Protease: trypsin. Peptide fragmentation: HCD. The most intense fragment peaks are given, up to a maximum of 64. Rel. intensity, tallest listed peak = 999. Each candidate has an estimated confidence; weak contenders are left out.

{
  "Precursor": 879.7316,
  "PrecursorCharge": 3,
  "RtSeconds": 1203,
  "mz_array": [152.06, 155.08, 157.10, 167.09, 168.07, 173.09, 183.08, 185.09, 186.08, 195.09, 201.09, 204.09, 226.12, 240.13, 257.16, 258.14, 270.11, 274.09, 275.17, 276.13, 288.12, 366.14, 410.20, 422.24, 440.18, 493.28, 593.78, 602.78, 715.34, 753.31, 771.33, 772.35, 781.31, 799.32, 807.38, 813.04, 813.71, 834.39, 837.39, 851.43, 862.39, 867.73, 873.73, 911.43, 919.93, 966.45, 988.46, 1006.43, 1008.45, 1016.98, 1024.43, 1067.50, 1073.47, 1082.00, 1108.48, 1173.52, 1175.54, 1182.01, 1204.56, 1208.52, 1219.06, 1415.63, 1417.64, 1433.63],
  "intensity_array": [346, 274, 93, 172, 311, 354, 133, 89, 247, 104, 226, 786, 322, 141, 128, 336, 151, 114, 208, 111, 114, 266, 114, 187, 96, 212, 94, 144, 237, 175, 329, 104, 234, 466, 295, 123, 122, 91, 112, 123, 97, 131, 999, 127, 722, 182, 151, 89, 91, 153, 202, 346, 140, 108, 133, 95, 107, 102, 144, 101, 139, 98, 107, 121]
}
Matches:
1) EASSTEGHPGAPSPQHTDQTEAFQK	secure, 99%
Calculated mass: 2636.1739 Da | Mass error: -0.4 ppm | Bond coverage: 13 of 24 | Measured neutral mass: 2636.173 Da | Cleavage: one end was not made by the enzyme
Peaks accounted for: precursor-H2O(3+) = 873.73, y17(2+) = 919.93, b8 = 799.32, a2 = 173.09, y9 = 1067.50, y2-NH3 = 258.14, a8 = 771.33, int PQ = 226.12, y14(2+) = 807.38, int PG = 155.08, y12(2+) = 715.34, b8-H2O = 781.31, b2 = 201.09, y4 = 493.28, y2 = 275.17, b11 = 1024.43, y3 = 422.24, y8 = 966.45, int GH-CO = 167.09, y19(2+) = 1016.98, b3-H2O = 270.11, y10(2+) = 602.78, y10 = 1204.56, y23(2+) = 1219.06, b2-H2O = 183.08, b22(2+) = 1108.48, y2-H2O = 257.16, y23(3+) = 813.04, y7 = 851.43, b15 = 1433.63, int PSPQ = 410.20, b3 = 288.12, int FQ = 276.13, y22(2+) = 1175.54, int GH = 195.09, b23(2+) = 1182.01, b13 = 1208.52, b15-H2O = 1415.63, y10-H2O(2+) = 593.78, int PS-CO = 157.10, y7-NH3 = 834.39, b11-H2O = 1006.43, int PS = 185.09